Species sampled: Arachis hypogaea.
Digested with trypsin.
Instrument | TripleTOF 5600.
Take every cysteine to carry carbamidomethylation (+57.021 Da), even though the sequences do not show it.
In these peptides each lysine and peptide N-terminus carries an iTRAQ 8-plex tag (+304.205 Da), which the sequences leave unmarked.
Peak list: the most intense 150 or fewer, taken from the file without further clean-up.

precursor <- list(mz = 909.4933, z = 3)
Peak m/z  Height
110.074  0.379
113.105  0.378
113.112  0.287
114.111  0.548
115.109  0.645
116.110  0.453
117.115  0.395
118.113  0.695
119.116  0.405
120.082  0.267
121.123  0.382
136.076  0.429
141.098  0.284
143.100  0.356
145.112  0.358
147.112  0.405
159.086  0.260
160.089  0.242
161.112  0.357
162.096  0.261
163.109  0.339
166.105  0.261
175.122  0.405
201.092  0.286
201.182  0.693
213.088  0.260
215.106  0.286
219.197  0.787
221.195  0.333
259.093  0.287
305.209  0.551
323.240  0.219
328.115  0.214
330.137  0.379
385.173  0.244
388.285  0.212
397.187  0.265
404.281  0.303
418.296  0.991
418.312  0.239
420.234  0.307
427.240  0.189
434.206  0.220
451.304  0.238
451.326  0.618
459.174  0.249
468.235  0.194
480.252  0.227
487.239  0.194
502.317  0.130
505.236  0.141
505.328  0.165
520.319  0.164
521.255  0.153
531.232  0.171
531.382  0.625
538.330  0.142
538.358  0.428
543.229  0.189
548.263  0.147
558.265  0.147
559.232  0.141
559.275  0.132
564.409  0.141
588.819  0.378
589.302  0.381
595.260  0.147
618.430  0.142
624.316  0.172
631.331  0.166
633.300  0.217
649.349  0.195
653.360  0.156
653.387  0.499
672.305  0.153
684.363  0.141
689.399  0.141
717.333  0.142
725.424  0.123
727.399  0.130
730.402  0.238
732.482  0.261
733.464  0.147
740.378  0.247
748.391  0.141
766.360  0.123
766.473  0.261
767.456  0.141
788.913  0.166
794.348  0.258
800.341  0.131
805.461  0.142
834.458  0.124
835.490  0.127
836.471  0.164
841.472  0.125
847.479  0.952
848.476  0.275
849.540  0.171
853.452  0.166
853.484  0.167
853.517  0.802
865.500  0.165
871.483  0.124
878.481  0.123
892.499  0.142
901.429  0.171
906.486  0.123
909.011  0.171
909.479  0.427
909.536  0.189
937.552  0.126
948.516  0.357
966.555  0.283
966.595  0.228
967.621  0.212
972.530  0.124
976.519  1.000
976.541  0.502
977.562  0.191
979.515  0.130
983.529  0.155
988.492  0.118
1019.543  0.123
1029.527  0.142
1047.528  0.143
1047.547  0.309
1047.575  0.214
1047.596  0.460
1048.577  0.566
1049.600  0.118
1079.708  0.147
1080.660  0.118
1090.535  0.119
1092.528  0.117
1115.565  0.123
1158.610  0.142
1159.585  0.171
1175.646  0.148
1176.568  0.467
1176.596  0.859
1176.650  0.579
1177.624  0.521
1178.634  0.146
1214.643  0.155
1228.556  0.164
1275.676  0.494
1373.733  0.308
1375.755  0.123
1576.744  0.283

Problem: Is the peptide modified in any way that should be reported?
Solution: No, nothing to report.

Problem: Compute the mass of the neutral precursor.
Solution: Mass (neutral) 2725.458 Da, computed as (m/z − 1.00728) × 3.

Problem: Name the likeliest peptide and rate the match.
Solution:
  LLSNDEAEVDDAALISIDSK: 0.99

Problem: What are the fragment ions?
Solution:
113.105 → reporter ion
113.112 → reporter ion
114.111 → reporter ion
115.109 → reporter ion
116.110 → reporter ion
117.115 → reporter ion
118.113 → reporter ion
119.116 → reporter ion
418.296 → b1
451.326 → y1
459.174 → internal EVDD
531.382 → b2
538.358 → y2
653.387 → y3
766.473 → y4
835.490 → y5-H2O
836.471 → y5-NH3
847.479 → b5
848.476 → b5 isotope
853.484 → y5
966.595 → y6
976.519 → b6
1047.575 → b7
1158.610 → b8-H2O
1159.585 → b8-NH3
1176.596 → b8
1275.676 → b9
1576.744 → b12